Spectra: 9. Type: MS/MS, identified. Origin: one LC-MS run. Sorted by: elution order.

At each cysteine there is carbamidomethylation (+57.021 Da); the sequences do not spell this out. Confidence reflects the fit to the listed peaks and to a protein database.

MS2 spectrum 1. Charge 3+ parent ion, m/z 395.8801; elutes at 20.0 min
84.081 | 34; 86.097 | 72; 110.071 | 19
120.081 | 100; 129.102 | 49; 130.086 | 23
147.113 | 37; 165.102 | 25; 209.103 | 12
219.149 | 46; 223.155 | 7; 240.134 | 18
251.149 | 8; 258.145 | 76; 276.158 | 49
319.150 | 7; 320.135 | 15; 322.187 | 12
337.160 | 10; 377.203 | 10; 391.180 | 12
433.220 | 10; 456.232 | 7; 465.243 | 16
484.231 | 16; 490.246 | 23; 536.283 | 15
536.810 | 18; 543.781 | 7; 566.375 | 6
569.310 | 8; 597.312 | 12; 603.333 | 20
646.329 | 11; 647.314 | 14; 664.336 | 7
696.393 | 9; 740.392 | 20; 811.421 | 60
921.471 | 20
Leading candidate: VFQAHIVDEK - 99%
Monoisotopic mass: 1184.6190 Da
Matched intensity: 81%
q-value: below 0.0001
Order taken from the database: F2-Q3
Annotated peaks:
84.081 | 34 <imm K-17>; 86.097 | 72 <imm L/I>; 110.071 | 19 <imm H>
120.081 | 100 <imm F>; 129.102 | 49 <y1-18>; 130.086 | 23 <y1-17>
147.113 | 37 <y1>; 165.102 | 25 <?>; 209.103 | 12 <internal AH>
219.149 | 46 <a2>; 223.155 | 7 <internal HI-28>; 240.134 | 18 <?>
251.149 | 8 <internal HI>; 258.145 | 76 <y2-18>; 276.158 | 49 <y2>
319.150 | 7 <?>; 320.135 | 15 <?>; 322.187 | 12 <internal AHI>
337.160 | 10 <internal QAH>; 377.203 | 10 <?>; 391.180 | 12 <y3>
433.220 | 10 <?>; 456.232 | 7 <?>; 465.243 | 16 <internal HIVD>
484.231 | 16 <internal FQAH>; 490.246 | 23 <y4>; 536.283 | 15 <?>
536.810 | 18 <?>; 543.781 | 7 <y9^2>; 566.375 | 6 <?>
569.310 | 8 <?>; 597.312 | 12 <?>; 603.333 | 20 <y5>
646.329 | 11 <?>; 647.314 | 14 <?>; 664.336 | 7 <?>
696.393 | 9 <b6>; 740.392 | 20 <y6>; 811.421 | 60 <y7>
921.471 | 20 <y8-18>

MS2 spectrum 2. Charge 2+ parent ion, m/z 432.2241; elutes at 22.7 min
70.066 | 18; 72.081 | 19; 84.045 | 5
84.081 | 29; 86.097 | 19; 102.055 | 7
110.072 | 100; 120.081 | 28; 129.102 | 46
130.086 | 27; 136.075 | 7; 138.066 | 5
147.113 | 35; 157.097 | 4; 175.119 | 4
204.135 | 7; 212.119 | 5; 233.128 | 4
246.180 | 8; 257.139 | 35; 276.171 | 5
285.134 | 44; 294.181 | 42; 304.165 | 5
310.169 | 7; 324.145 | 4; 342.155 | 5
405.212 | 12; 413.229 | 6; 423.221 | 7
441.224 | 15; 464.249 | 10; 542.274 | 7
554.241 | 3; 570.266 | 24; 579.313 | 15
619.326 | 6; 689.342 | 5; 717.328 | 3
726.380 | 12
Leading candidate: HFGVEFK - 99%
Monoisotopic mass: 862.4337 Da
Matched intensity: 84%
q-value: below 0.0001
Order taken from the database: none
Annotated peaks:
70.066 | 18 <?>; 72.081 | 19 <imm V>; 84.045 | 5 <imm E-18>
84.081 | 29 <imm K-17>; 86.097 | 19 <?>; 102.055 | 7 <imm E>
110.072 | 100 <imm H>; 120.081 | 28 <imm F>; 129.102 | 46 <y1-18>
130.086 | 27 <y1-17>; 136.075 | 7 <?>; 138.066 | 5 <?>
147.113 | 35 <y1>; 157.097 | 4 <internal GV>; 175.119 | 4 <?>
204.135 | 7 <?>; 212.119 | 5 <?>; 233.128 | 4 <?>
246.180 | 8 <?>; 257.139 | 35 <a2>; 276.171 | 5 <y2-18>
285.134 | 44 <b2>; 294.181 | 42 <y2>; 304.165 | 5 <internal FGV>
310.169 | 7 <?>; 324.145 | 4 <b3-18>; 342.155 | 5 <b3>
405.212 | 12 <y3-18>; 413.229 | 6 <a4>; 423.221 | 7 <y3>
441.224 | 15 <b4>; 464.249 | 10 <?>; 542.274 | 7 <a5>
554.241 | 3 <?>; 570.266 | 24 <b5>; 579.313 | 15 <y5>
619.326 | 6 <?>; 689.342 | 5 <a6>; 717.328 | 3 <b6>
726.380 | 12 <y6>

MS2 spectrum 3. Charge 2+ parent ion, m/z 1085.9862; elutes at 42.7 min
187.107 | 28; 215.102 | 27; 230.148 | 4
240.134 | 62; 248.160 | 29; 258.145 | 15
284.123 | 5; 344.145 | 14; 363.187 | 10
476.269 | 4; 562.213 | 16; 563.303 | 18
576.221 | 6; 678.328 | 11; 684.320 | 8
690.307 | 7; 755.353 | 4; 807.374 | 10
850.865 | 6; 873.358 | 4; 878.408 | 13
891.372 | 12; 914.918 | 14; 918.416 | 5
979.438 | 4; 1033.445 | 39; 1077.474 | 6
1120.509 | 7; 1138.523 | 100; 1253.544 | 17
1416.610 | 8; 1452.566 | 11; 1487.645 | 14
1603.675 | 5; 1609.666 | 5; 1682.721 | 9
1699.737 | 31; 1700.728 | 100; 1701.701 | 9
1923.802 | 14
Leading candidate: DVEKPDAYDPYAEDSIDTK - 99%
Monoisotopic mass: 2169.9590 Da
Matched intensity: 73%
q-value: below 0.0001
Order taken from the database: D1-V2, P5-D6, P10-Y11, T18-K19
Annotated peaks:
187.107 | 28 <a2>; 215.102 | 27 <b2>; 230.148 | 4 <y2-18>
240.134 | 62 <internal EK-18>; 248.160 | 29 <y2>; 258.145 | 15 <internal EK>
284.123 | 5 <internal PDA>; 344.145 | 14 <b3>; 363.187 | 10 <y3>
476.269 | 4 <y4>; 562.213 | 16 <internal PDAYD>; 563.303 | 18 <y5>
576.221 | 6 <?>; 678.328 | 11 <y6>; 684.320 | 8 <b6>
690.307 | 7 <?>; 755.353 | 4 <b7>; 807.374 | 10 <y7>
850.865 | 6 <?>; 873.358 | 4 <?>; 878.408 | 13 <y8>
891.372 | 12 <?>; 914.918 | 14 <?>; 918.416 | 5 <b8>
979.438 | 4 <?>; 1033.445 | 39 <b9>; 1077.474 | 6 <parent-17^2>
1120.509 | 7 <y10-18>; 1138.523 | 100 <y10>; 1253.544 | 17 <y11>
1416.610 | 8 <y12>; 1452.566 | 11 <?>; 1487.645 | 14 <y13>
1603.675 | 5 <?>; 1609.666 | 5 <?>; 1682.721 | 9 <?>
1699.737 | 31 <y15>; 1700.728 | 100 <?>; 1701.701 | 9 <?>
1923.802 | 14 <b17>

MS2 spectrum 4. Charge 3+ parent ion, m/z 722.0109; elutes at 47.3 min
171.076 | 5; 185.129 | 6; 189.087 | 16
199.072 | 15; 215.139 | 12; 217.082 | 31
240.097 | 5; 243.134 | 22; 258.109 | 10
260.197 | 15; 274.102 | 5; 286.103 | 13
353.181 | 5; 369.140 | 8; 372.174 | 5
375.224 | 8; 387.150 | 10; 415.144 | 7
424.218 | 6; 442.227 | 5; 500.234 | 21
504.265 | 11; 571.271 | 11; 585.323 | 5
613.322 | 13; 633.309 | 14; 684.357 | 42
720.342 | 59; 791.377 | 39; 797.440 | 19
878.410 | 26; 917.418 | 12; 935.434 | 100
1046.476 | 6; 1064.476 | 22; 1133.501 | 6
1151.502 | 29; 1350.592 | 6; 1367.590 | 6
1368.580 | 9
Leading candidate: LEEQIAISESEGSASEEDLK - 99%
Monoisotopic mass: 2163.0067 Da
Matched intensity: 90%
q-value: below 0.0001
Order taken from the database: L1-E2, S8-E9, L19-K20
Annotated peaks:
171.076 | 5 <?>; 185.129 | 6 <internal IA>; 189.087 | 16 <internal SE-28>
199.072 | 15 <internal SE-18>; 215.139 | 12 <a2>; 217.082 | 31 <internal SE>
240.097 | 5 <internal EQ-18>; 243.134 | 22 <b2>; 258.109 | 10 <internal EQ>
260.197 | 15 <y2>; 274.102 | 5 <internal SEG>; 286.103 | 13 <?>
353.181 | 5 <?>; 369.140 | 8 <internal EEQ-18>; 372.174 | 5 <b3>
375.224 | 8 <y3>; 387.150 | 10 <internal EEQ>; 415.144 | 7 <?>
424.218 | 6 <?>; 442.227 | 5 <internal EQIA>; 500.234 | 21 <b4>
504.265 | 11 <y4>; 571.271 | 11 <?>; 585.323 | 5 <a5>
613.322 | 13 <b5>; 633.309 | 14 <y5>; 684.357 | 42 <b6>
720.342 | 59 <y6>; 791.377 | 39 <y7>; 797.440 | 19 <b7>
878.410 | 26 <y8>; 917.418 | 12 <y9-18>; 935.434 | 100 <y9>
1046.476 | 6 <?>; 1064.476 | 22 <y10>; 1133.501 | 6 <y11-18>
1151.502 | 29 <y11>; 1350.592 | 6 <?>; 1367.590 | 6 <y13>
1368.580 | 9 <?>

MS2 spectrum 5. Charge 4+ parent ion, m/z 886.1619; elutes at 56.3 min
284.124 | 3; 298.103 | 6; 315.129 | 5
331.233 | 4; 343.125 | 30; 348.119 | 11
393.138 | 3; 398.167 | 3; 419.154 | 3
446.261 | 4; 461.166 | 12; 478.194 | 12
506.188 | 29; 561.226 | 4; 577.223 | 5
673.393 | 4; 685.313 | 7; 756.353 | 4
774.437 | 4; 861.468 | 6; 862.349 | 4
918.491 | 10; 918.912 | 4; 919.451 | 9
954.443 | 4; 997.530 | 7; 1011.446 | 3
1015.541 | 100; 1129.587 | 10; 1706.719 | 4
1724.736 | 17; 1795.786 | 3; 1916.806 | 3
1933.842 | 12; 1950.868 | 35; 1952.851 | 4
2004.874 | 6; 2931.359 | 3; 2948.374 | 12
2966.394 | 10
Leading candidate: [Acetyl]-ADNYAPADNYTLSGHHSNGSANLNPGSTNLDALK - 90%
Monoisotopic mass: 3540.6142 Da
Matched intensity: 61%
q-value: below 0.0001
Order taken from the database: A1-N3, P6-L23, N29-L30, A32-K34
Annotated peaks:
284.124 | 3 <internal PAD>; 298.103 | 6 <?>; 315.129 | 5 <a3>
331.233 | 4 <y3>; 343.125 | 30 <b3>; 348.119 | 11 <?>
393.138 | 3 <internal DNY>; 398.167 | 3 <internal PADN>; 419.154 | 3 <?>
446.261 | 4 <y4>; 461.166 | 12 <?>; 478.194 | 12 <a4>
506.188 | 29 <b4>; 561.226 | 4 <internal PADNY>; 577.223 | 5 <b5>
673.393 | 4 <y6>; 685.313 | 7 <?>; 756.353 | 4 <?>
774.437 | 4 <y7>; 861.468 | 6 <y8>; 862.349 | 4 <?>
918.491 | 10 <y9>; 918.912 | 4 <?>; 919.451 | 9 <?>
954.443 | 4 <?>; 997.530 | 7 <y10-18>; 1011.446 | 3 <?>
1015.541 | 100 <y10>; 1129.587 | 10 <y11>; 1706.719 | 4 <?>
1724.736 | 17 <?>; 1795.786 | 3 <?>; 1916.806 | 3 <?>
1933.842 | 12 <?>; 1950.868 | 35 <?>; 1952.851 | 4 <?>
2004.874 | 6 <?>; 2931.359 | 3 <?>; 2948.374 | 12 <y29-17>
2966.394 | 10 <?>

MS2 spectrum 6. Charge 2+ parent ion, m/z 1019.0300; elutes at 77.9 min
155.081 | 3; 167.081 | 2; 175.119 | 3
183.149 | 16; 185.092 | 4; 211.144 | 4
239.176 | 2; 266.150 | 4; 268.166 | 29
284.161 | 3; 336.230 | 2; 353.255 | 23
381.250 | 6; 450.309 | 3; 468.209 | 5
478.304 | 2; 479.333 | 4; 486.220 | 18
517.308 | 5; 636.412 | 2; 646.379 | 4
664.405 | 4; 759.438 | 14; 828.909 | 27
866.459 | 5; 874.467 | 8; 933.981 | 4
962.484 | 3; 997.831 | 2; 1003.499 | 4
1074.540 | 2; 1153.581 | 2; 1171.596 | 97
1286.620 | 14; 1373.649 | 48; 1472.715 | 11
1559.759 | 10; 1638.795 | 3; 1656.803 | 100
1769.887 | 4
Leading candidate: LGPLPSVSDPAEDLETQLR - 99%
Monoisotopic mass: 2036.0426 Da
Matched intensity: 96%
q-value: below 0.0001
Order taken from the database: L14-E15, T16-L18
Annotated peaks:
155.081 | 3 <internal GP>; 167.081 | 2 <internal PS-18>; 175.119 | 3 <y1>
183.149 | 16 <internal PL-28>; 185.092 | 4 <internal PS>; 211.144 | 4 <internal PL>
239.176 | 2 <?>; 266.150 | 4 <internal PSV-18>; 268.166 | 29 <b3>
284.161 | 3 <internal PSV>; 336.230 | 2 <?>; 353.255 | 23 <a4>
381.250 | 6 <b4>; 450.309 | 3 <a5>; 468.209 | 5 <?>
478.304 | 2 <b5>; 479.333 | 4 <?>; 486.220 | 18 <internal PSVSD>
517.308 | 5 <y4>; 636.412 | 2 <a7>; 646.379 | 4 <?>
664.405 | 4 <b7>; 759.438 | 14 <y6>; 828.909 | 27 <y15^2>
866.459 | 5 <b9>; 874.467 | 8 <y7>; 933.981 | 4 <y17^2>
962.484 | 3 <y18^2>; 997.831 | 2 <?>; 1003.499 | 4 <y8>
1074.540 | 2 <y9>; 1153.581 | 2 <y10-18>; 1171.596 | 97 <y10>
1286.620 | 14 <y11>; 1373.649 | 48 <y12>; 1472.715 | 11 <y13>
1559.759 | 10 <y14>; 1638.795 | 3 <y15-18>; 1656.803 | 100 <y15>
1769.887 | 4 <y16>

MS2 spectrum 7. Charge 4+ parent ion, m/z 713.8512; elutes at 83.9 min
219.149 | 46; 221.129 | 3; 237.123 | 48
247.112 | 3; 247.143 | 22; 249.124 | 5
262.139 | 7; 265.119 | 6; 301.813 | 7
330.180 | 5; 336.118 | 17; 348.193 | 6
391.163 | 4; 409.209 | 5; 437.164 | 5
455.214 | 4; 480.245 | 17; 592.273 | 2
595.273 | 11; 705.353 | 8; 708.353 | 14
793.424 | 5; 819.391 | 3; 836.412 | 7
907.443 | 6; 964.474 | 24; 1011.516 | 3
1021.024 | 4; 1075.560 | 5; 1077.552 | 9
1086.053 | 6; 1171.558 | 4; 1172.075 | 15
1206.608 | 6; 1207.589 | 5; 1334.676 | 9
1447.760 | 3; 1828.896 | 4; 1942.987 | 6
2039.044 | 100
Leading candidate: VFTYGDMPLEDHLKEIGAQLDAFDK - 99%
Monoisotopic mass: 2851.3738 Da
Matched intensity: 87%
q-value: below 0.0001
Order taken from the database: V1-F2, G5-M7, P8-L9, E10-H12, D24-K25
Annotated peaks:
219.149 | 46 <a2>; 221.129 | 3 <internal FT-28>; 237.123 | 48 <internal TY-28>
247.112 | 3 <?>; 247.143 | 22 <b2>; 249.124 | 5 <internal FT>
262.139 | 7 <y2>; 265.119 | 6 <internal TY>; 301.813 | 7 <?>
330.180 | 5 <b3-18>; 336.118 | 17 <internal YGD>; 348.193 | 6 <b3>
391.163 | 4 <?>; 409.209 | 5 <y3>; 437.164 | 5 <internal TYGD>
455.214 | 4 <internal PLED>; 480.245 | 17 <y4>; 592.273 | 2 <internal PLEDH>
595.273 | 11 <y5>; 705.353 | 8 <internal PLEDHL>; 708.353 | 14 <y6>
793.424 | 5 <?>; 819.391 | 3 <y7-17>; 836.412 | 7 <y7>
907.443 | 6 <y8>; 964.474 | 24 <y9>; 1011.516 | 3 <y18-17^2>
1021.024 | 4 <?>; 1075.560 | 5 <?>; 1077.552 | 9 <y10>
1086.053 | 6 <?>; 1171.558 | 4 <y21^2>; 1172.075 | 15 <?>
1206.608 | 6 <y11>; 1207.589 | 5 <?>; 1334.676 | 9 <y12>
1447.760 | 3 <y13>; 1828.896 | 4 <y16>; 1942.987 | 6 <?>
2039.044 | 100 <y18>

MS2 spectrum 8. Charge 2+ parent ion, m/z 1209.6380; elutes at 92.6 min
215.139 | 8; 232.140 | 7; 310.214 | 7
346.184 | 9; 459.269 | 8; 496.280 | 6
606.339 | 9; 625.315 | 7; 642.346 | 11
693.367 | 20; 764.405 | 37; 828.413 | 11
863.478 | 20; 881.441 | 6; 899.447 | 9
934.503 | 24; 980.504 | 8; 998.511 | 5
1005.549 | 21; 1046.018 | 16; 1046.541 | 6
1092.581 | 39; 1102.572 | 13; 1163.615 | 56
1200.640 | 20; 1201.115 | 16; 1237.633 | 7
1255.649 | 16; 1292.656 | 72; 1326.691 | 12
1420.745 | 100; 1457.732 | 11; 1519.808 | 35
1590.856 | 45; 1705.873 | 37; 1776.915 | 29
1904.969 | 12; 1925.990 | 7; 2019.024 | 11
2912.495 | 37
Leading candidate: LTIANEADAVKEASAAVASFINGR - 99%
Monoisotopic mass: 2417.2551 Da
Matched intensity: 90%
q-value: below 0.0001
Order taken from the database: L1-T2, A4-E6, G23-R24
Annotated peaks:
215.139 | 8 <b2>; 232.140 | 7 <y2>; 310.214 | 7 <b3-18>
346.184 | 9 <y3>; 459.269 | 8 <y4>; 496.280 | 6 <b5-17>
606.339 | 9 <y5>; 625.315 | 7 <b6-17>; 642.346 | 11 <b6>
693.367 | 20 <y6>; 764.405 | 37 <y7>; 828.413 | 11 <b8>
863.478 | 20 <y8>; 881.441 | 6 <b9-18>; 899.447 | 9 <b9>
934.503 | 24 <y9>; 980.504 | 8 <b20^2>; 998.511 | 5 <b10>
1005.549 | 21 <y10>; 1046.018 | 16 <y21^2>; 1046.541 | 6 <?>
1092.581 | 39 <y11>; 1102.572 | 13 <y22^2>; 1163.615 | 56 <y12>
1200.640 | 20 <parent-18^2>; 1201.115 | 16 <parent-17^2>; 1237.633 | 7 <b12-18>
1255.649 | 16 <b12>; 1292.656 | 72 <y13>; 1326.691 | 12 <b13>
1420.745 | 100 <y14>; 1457.732 | 11 <?>; 1519.808 | 35 <y15>
1590.856 | 45 <y16>; 1705.873 | 37 <y17>; 1776.915 | 29 <y18>
1904.969 | 12 <?>; 1925.990 | 7 <?>; 2019.024 | 11 <?>
2912.495 | 37 <?>

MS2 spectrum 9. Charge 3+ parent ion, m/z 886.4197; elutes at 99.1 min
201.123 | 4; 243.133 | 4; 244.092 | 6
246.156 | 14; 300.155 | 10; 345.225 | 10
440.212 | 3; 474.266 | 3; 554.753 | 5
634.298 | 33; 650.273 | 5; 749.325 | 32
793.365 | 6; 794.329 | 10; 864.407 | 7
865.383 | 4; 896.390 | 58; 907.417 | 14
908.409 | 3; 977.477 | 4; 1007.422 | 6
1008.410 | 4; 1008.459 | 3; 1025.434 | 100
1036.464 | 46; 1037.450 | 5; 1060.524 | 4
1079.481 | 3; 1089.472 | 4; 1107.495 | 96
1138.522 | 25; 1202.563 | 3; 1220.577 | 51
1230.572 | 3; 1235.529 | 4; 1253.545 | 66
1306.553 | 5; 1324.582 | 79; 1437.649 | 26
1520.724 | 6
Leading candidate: NEKDYSGLEALIADIEFDCEVAR - 99%
Monoisotopic mass: 2656.2327 Da
Matched intensity: 92%
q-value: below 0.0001
Order taken from the database: N1-E2, K3-Y5, S6-G7, A22-R23
Annotated peaks:
201.123 | 4 <?>; 243.133 | 4 <internal LE>; 244.092 | 6 <b2>
246.156 | 14 <y2>; 300.155 | 10 <internal GLE>; 345.225 | 10 <y3>
440.212 | 3 <?>; 474.266 | 3 <y4>; 554.753 | 5 <?>
634.298 | 33 <y5>; 650.273 | 5 <b5>; 749.325 | 32 <y6>
793.365 | 6 <?>; 794.329 | 10 <b7>; 864.407 | 7 <?>
865.383 | 4 <?>; 896.390 | 58 <y7>; 907.417 | 14 <b8>
908.409 | 3 <?>; 977.477 | 4 <?>; 1007.422 | 6 <y8-18>
1008.410 | 4 <y8-17>; 1008.459 | 3 <a9>; 1025.434 | 100 <y8>
1036.464 | 46 <b9>; 1037.450 | 5 <?>; 1060.524 | 4 <?>
1079.481 | 3 <?>; 1089.472 | 4 <b10-18>; 1107.495 | 96 <b10>
1138.522 | 25 <y9>; 1202.563 | 3 <b11-18>; 1220.577 | 51 <b11>
1230.572 | 3 <?>; 1235.529 | 4 <y10-18>; 1253.545 | 66 <y10>
1306.553 | 5 <?>; 1324.582 | 79 <y11>; 1437.649 | 26 <y12>
1520.724 | 6 <?>

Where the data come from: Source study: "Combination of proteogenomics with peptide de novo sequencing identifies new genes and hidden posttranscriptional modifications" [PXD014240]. Sample source (organism): Sordaria macrospora. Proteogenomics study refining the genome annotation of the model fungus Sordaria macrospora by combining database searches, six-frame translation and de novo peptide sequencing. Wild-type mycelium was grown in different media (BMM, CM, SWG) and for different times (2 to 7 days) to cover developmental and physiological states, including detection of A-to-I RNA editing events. Recorded for this sample: strain: R19027 (wild type); genotype: wild type; genome: PRJNA391581; material: mycelium; time: 7 days; medium: BMM liquid medium; method: trypsin digestion, pH 8. The proteins underwent trypsin digestion.